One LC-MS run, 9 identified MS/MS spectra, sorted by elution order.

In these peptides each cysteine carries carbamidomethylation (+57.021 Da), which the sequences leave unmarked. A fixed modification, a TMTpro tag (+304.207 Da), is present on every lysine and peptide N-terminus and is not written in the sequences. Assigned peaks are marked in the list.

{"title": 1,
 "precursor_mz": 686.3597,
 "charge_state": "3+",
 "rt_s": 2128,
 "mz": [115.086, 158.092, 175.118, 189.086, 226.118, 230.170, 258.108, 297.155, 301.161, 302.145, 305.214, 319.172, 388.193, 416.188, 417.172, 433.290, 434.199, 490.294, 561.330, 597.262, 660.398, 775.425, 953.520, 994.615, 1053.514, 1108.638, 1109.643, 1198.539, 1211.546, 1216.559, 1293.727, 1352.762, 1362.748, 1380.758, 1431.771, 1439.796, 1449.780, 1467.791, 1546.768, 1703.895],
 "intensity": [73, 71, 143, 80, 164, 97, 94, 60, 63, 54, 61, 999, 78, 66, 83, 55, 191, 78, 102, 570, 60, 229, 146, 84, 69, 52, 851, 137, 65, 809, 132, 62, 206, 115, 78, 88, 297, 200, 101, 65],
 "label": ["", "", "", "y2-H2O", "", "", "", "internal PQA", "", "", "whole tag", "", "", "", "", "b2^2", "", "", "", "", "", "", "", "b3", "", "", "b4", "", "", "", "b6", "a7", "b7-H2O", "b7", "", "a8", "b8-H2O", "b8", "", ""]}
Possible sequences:
1. KQEDPSSSPQASTS [90%]
Molecular formula: C73[13C]14H143N19[15N]4O33
Mass error: +0.1 ppm
Species: Mus musculus
Further peaks fit a co-eluting peptide: GQAVDYDGSR, charge 2, m/z 686.35; its peaks: y1 at 175.118 | y3 at 319.172 | y4 at 434.199 | b2 at 490.294 | b3 at 561.330 | y5 at 597.262 | b4 at 660.398 | b5 at 775.425 | b7 at 1053.514

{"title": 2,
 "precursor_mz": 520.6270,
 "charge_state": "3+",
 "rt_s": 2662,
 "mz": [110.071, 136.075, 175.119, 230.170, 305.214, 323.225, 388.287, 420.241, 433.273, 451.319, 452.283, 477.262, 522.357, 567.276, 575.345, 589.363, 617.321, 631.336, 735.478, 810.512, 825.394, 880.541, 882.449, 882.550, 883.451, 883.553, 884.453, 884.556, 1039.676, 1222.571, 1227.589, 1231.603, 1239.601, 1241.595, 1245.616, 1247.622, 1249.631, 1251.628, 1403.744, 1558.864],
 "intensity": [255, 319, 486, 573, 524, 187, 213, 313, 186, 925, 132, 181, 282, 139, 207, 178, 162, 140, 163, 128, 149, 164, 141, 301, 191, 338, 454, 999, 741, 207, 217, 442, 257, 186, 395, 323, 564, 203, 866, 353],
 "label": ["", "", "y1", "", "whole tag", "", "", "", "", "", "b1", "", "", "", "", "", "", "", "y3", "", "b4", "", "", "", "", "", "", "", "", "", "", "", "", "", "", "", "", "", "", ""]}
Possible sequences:
1. FEEDKQR [90%]
Molecular formula: C56[13C]14H112N14[15N]4O21
Mass error: -0.6 ppm
Species: Mus musculus

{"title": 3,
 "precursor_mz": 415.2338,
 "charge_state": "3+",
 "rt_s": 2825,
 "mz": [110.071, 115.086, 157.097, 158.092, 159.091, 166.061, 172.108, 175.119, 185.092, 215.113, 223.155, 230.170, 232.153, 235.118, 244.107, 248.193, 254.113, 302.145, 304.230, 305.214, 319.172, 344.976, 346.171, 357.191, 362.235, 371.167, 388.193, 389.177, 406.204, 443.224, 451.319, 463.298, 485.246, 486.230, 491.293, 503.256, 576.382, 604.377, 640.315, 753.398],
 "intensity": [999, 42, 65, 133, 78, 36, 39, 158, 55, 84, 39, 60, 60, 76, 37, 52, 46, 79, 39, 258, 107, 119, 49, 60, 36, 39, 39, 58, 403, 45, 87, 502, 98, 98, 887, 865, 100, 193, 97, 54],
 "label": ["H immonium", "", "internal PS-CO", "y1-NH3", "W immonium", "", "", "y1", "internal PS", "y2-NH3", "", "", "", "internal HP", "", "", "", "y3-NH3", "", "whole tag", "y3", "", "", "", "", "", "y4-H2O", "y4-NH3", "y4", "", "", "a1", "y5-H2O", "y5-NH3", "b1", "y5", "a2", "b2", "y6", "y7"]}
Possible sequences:
1. WIHPSSGR [99%]
Molecular formula: C50[13C]7H87N15[15N]2O14
Mass error: +0.1 ppm
Species: Mus musculus

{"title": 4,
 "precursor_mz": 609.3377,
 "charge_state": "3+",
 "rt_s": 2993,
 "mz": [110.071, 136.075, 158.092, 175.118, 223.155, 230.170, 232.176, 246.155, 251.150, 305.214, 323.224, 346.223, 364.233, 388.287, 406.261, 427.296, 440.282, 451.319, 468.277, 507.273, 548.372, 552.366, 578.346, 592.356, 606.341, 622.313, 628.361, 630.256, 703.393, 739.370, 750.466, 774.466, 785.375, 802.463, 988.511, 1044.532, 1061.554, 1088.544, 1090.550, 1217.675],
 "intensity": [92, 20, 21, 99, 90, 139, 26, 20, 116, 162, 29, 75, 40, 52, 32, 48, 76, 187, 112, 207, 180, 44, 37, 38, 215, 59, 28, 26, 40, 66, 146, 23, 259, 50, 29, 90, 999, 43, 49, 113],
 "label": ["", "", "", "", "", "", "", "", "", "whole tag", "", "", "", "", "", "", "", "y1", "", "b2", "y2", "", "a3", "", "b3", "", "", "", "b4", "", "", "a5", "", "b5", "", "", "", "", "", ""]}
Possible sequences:
1. SDVPVM(+15.99)QSNPK [99%]
Molecular formula: C66[13C]14H134N16[15N]4O25S
Mass error: +0.7 ppm
Species: Mus musculus

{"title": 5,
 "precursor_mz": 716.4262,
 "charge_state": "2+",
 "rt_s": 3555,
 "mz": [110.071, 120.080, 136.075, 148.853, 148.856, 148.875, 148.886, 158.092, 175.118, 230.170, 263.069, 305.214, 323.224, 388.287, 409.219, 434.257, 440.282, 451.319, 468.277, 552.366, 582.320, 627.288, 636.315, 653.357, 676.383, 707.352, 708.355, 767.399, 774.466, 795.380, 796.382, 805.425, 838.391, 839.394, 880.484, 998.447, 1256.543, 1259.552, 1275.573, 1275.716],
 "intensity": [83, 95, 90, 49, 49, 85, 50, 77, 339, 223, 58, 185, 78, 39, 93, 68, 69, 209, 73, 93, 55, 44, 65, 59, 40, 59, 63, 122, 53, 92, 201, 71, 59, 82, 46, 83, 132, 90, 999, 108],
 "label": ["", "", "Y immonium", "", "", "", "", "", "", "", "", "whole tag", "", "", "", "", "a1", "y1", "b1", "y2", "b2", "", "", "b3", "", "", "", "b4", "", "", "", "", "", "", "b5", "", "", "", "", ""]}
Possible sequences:
1. YNANLTK [99%]
Molecular formula: C52[13C]14H108N12[15N]4O18
Mass error: -0.0 ppm
Species: Mus musculus
Further peaks fit a co-eluting peptide: ESDAMFAAER, charge 2, m/z 715.85; its peaks: y1 at 175.118 | b3 at 636.315 | b4 at 707.352 | y7 at 795.380 | b5 at 838.391

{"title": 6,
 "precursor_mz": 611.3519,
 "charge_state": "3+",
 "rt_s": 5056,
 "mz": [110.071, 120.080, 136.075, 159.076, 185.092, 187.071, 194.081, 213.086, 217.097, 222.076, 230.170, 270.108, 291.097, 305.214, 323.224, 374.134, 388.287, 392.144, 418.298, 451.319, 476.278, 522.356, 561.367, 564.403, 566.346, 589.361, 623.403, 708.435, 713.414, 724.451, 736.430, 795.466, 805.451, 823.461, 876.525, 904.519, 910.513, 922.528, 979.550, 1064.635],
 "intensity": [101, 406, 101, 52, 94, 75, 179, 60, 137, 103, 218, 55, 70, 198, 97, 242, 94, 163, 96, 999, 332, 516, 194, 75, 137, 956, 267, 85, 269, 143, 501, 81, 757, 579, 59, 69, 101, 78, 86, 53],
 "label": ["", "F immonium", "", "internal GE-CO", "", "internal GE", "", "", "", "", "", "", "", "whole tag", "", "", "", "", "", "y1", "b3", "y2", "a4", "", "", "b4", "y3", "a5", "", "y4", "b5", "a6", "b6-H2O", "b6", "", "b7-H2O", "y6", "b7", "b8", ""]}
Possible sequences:
1. GGGLFSVGETTAK [99%]
Molecular formula: C69[13C]14H136N16[15N]4O25
Mass error: +0.1 ppm
Species: Mus musculus

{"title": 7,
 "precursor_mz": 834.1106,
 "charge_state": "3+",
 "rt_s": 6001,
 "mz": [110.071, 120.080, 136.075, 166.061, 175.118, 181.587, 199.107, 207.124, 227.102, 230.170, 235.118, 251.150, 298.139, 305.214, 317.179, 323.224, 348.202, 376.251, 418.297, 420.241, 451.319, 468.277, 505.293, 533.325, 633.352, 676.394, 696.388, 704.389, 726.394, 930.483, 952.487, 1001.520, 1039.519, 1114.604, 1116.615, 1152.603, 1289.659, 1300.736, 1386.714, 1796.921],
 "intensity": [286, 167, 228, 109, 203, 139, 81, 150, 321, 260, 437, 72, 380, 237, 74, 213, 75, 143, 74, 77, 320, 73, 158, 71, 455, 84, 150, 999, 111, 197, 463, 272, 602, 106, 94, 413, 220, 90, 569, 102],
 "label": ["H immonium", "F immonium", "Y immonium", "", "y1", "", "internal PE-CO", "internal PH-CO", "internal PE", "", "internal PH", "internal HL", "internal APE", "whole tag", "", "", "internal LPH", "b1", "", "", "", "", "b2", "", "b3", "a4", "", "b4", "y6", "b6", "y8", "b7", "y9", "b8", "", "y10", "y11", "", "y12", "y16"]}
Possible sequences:
1. AEQAPEALPHLSPEALGYFR [99%]
Molecular formula: C108[13C]7H175N27[15N]2O33
Mass error: +0.7 ppm
Species: Mus musculus

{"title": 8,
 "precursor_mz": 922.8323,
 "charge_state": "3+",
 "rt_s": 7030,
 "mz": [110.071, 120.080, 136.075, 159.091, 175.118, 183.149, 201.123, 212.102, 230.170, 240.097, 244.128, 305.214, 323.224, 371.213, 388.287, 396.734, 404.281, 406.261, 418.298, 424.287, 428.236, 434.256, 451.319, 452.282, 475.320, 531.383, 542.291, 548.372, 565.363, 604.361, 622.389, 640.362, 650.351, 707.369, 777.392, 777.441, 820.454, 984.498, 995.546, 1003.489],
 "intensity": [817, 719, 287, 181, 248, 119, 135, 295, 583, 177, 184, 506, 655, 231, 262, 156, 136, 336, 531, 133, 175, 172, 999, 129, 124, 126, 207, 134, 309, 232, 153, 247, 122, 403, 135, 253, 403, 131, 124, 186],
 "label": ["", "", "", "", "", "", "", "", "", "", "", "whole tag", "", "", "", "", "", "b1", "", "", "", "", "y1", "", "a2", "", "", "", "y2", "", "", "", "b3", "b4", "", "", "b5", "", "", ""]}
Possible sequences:
1. TPM(+15.99)GIILDALEQQEDNINK [90%]
Molecular formula: C107[13C]14H202N26[15N]4O40S
Mass error: -0.6 ppm
Species: Mus musculus

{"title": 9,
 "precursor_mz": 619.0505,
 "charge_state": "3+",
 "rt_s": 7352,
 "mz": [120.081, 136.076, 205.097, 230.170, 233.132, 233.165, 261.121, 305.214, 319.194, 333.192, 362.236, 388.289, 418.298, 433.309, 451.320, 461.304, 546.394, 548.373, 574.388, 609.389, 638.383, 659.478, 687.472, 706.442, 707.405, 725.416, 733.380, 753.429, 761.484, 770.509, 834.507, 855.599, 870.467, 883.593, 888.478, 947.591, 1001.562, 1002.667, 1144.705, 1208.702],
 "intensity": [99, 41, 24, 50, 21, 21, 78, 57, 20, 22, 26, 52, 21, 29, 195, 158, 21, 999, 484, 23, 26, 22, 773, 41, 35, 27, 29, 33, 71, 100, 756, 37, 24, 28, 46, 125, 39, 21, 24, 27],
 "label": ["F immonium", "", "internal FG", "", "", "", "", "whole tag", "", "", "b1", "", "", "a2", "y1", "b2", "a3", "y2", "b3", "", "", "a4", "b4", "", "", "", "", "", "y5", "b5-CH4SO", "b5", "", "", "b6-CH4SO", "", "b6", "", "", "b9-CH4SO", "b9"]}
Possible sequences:
1. GVLLM(+15.99)LFGGVPK [99%]
Molecular formula: C75[13C]14H149N15[15N]4O20S
Mass error: -0.1 ppm
Species: Mus musculus

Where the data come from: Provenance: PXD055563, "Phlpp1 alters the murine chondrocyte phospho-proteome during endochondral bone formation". Sample origin: Mus musculus. Recorded for this sample: material: chondrocytes; extract: total protein (unenriched); fraction: 12. The sample was digested using trypsin. Recorded on Orbitrap Fusion Lumos.